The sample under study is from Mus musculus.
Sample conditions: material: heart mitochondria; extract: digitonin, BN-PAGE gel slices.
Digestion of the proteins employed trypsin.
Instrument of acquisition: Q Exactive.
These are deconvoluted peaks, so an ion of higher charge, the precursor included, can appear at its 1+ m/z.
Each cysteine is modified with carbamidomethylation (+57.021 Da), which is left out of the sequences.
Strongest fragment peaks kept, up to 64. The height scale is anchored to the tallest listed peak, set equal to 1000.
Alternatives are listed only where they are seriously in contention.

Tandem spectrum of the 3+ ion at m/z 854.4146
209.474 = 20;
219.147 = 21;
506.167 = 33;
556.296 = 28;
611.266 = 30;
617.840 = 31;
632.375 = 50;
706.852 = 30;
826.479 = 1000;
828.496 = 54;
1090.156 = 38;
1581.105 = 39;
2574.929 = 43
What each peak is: 826.479 b7
Top candidate: TVRLLGWWPGM[+15.9949]QDHVRDYCR
Certainty: 0.60
Measured neutral mass: 2560.222 Da